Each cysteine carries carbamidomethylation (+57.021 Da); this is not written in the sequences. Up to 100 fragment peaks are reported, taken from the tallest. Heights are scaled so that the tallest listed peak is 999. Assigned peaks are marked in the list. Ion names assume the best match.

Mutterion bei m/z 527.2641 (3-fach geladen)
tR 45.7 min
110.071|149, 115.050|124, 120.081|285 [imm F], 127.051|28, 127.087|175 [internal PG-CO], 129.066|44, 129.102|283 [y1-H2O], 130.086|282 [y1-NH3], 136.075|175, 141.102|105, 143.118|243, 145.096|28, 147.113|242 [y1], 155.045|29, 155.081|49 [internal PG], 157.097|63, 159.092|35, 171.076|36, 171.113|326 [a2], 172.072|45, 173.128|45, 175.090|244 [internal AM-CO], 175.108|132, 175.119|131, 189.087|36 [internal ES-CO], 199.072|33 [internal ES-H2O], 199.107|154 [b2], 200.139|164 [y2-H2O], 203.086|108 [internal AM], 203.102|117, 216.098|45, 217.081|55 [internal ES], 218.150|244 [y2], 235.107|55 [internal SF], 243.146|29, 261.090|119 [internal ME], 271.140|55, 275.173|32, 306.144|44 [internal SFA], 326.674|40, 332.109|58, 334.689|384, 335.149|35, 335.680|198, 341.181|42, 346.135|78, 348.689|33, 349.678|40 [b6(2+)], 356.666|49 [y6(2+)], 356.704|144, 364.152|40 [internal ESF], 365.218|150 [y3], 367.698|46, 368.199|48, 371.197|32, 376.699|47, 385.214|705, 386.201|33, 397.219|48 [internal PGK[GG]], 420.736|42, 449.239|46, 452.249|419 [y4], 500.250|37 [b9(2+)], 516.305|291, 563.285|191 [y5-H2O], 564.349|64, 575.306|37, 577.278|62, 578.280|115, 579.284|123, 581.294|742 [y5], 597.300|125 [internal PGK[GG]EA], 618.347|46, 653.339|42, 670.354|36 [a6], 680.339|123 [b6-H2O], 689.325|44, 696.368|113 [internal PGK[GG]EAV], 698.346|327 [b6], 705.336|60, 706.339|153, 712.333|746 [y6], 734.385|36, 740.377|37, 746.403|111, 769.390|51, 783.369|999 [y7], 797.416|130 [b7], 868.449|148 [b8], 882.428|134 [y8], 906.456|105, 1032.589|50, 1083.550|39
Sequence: TPGK[GG]EAVAMESFAK
Certainty: 0.99
Mods: a diglycine remnant of ubiquitin on K4
Formula: C68H110N18O23S
Calculated mass: 1578.7712 Da
Precursor error: -0.5 ppm
Matched intensity: 59%
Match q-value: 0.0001
Protein: T-complex protein 1 subunit beta (Cct2, P80314)
Position in protein: 428-441
Species: Mus musculus
Neutral mass: 1578.770 Da
Order taken from the database: T1-P2, G3-A6

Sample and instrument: Source organism: Mus musculus. Experimental condition: material: macrophages; treatment: lipopolysaccharide; extract: K-ε-GG ubiquitin remnant peptide enrichment. For digestion, trypsin was used. Tandem mass spectra were obtained on Q Exactive by means of HCD fragmentation.